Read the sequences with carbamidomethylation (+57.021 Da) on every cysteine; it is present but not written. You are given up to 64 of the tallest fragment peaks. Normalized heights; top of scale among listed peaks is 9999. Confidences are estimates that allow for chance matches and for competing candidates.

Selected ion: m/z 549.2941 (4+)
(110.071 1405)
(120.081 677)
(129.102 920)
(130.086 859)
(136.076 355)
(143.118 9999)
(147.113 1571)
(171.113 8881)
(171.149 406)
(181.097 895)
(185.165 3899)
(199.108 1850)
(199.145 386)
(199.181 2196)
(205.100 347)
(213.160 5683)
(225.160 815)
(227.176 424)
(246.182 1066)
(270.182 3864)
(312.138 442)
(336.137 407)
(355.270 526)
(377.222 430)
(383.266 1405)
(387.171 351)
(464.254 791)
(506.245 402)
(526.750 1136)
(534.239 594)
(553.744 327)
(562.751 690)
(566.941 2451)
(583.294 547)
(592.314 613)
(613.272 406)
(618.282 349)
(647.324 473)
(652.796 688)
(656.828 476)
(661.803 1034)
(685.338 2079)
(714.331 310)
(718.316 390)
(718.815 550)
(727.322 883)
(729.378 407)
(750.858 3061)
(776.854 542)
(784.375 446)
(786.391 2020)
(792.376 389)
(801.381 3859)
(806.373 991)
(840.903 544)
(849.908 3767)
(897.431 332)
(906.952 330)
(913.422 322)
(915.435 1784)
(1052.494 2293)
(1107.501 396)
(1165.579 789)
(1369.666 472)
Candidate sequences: {"AVVLIPTMGFLHEGHQSMVK": "confident, 99%"}
Error: +1.6 ppm; Observed mass: 2193.147 Da
Peak annotations:
mz,ion
110.071,immonium H
120.081,immonium F
129.102,y1-H2O
130.086,y1-NH3
143.118,a2
147.113,y1
171.113,b2
171.149,int. VV-CO
181.097,int. PT-H2O
185.165,int. VL-CO
199.108,int. PT
199.145,int. VV
199.181,int. LI-CO
213.160,int. VL
227.176,int. LI
246.182,y2
270.182,b3
336.137,int. MGF
355.270,a4
377.222,y3
383.266,b4
387.171,int. PTMG
464.254,y4
526.750,y9++
534.239,int. PTMGF
566.941,y15+++
583.294,y10++
592.314,y5
647.324,int. PTMGFL
656.828,y11++
685.338,y12++
729.378,y6
750.858,y13++
786.391,y7
792.376,y14-H2O++
801.381,y14++
840.903,y15-H2O++
849.908,y15++
897.431,y8-H2O
915.435,y8
1052.494,y9
1165.579,y10
1369.666,y12

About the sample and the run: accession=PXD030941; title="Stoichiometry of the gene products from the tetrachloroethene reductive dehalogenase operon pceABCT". This one is from Dehalobacter restrictus. The sample was digested using trypsin. Fragment spectra were generated by HCD and measured on Orbitrap Exploris 480.